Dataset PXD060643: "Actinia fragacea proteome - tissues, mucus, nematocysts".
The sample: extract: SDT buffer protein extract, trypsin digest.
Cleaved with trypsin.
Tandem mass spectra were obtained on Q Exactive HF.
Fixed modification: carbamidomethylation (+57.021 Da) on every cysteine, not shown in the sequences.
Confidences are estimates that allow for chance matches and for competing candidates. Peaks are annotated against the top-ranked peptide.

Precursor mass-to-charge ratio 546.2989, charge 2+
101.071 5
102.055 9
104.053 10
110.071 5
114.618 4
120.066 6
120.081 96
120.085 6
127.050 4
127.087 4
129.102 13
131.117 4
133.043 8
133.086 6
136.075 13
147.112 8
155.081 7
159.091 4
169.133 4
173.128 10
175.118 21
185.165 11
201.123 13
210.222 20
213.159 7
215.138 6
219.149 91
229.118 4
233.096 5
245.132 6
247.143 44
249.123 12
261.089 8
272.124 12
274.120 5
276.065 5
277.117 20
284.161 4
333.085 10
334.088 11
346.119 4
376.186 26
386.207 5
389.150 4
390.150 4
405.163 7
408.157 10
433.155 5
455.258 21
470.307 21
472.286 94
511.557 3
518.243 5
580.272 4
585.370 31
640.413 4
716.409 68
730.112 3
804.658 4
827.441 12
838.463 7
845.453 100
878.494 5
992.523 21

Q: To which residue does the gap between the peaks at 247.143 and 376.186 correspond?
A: Gap: 129.043 | Match: glutamate (E) | Residue mass: 129.043

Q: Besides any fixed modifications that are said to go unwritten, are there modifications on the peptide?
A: No, none.

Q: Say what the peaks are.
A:
y1 175.118
y4 472.286
y5 585.370
y6 716.409
y7 845.453
y8 992.523
b2 247.143
b3 376.186
y4-NH3 455.258
y7-H2O 827.441
a2 219.149
internal-SL-CO 173.128
internal-SL 201.123
internal-EM-CO 233.096
internal-MI 245.132
internal-FE-CO 249.123
internal-EM 261.089
internal-FE 277.117
internal-FEM-H2O 390.150
internal-FEM 408.157
E immonium 102.055
M immonium 104.053
F immonium 120.081

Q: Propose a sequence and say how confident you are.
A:
#1 VFEMIPSLR (prob. 0.99)

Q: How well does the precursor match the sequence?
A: The m/z calculates to 546.2995, so the error is -1.1 ppm.

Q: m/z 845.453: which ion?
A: m/z 845.453 is identified as y7, representing the last 7 residues (EMIPSLR), charge 1+.

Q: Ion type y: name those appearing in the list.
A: y1, y4, y5, y6, y7 and y8.

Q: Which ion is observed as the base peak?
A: The peak at m/z 845.453 is the ion y7, which here means the last 7 residues (EMIPSLR), charge 1+.